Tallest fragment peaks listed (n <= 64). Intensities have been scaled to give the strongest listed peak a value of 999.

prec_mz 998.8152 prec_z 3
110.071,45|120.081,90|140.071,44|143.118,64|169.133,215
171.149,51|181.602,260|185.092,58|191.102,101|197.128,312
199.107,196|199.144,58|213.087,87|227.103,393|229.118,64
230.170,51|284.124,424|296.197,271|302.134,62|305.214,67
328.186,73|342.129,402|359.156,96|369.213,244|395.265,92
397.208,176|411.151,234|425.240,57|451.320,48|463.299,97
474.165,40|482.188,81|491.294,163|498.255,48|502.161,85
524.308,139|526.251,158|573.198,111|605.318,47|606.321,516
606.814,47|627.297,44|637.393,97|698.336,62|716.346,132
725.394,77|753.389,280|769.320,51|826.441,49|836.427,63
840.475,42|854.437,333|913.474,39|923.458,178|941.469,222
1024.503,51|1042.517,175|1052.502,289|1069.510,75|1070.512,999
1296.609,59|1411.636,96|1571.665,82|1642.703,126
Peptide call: [TMTpro]-WDFTSEPEDC[Carbamidomethyl]APVVVELPEGIETA
Estimated probability: 99%
Alternatives: none in contention
Molecular formula: C127[13C]7H201N27[15N]2O46S
Calculated monoisotopic mass: 2993.4177 Da
Precursor error: +2.0 ppm
Matched intensity: 81%
Cleavages seen: 12 of 23
Species: Mus musculus
Precursor neutral mass: 2993.424 Da
Order not shown by the fragments: P7-E8, P12-L17, P18-E22, T23-A24
Peak assignments: Imm-F 120.081, int(PV-CO) 169.133, int(VV-CO) 171.149, y2 191.102, int(PV) 197.128, int(EP-CO) 199.107, int(VV) 199.144, int(EP) 227.103, int(VE) 229.118, int(PEG) 284.124, int(PVV) 296.197, y3-H2O 302.134, cleaved tag 305.214, int(VVE) 328.186, int(PED) 342.129, int(PVVV) 395.265, int(LPEG) 397.208, a1 463.299, b1 491.294, int(PEDC[Carbamidomethyl]) 502.161, int(PVVVE) 524.308, int(PEGIE) 526.251, int(PEDC[Carbamidomethyl]A) 573.198, b2 606.321, int(PEGIET) 627.297, int(PVVVEL) 637.393, y7-H2O 698.336, y7 716.346, a3 725.394, b3 753.389, a4 826.441, b4-H2O 836.427, b4 854.437, a5 913.474, b5-H2O 923.458, b5 941.469, a6 1042.517, b6-H2O 1052.502, b6 1070.512, b8 1296.609, b9 1411.636, b10 1571.665, b11 1642.703

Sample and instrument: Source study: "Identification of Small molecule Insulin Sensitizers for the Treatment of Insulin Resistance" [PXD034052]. Sample source (organism): Mus musculus. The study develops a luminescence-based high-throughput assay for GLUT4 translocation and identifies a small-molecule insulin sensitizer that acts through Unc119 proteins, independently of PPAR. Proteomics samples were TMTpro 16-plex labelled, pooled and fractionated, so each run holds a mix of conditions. The sample: multiplex: pooled TMTpro-16plex channels of mixed experimental conditions. Proteins were subjected to digestion with trypsin. Fragment spectra were generated by HCD and measured on Orbitrap Eclipse.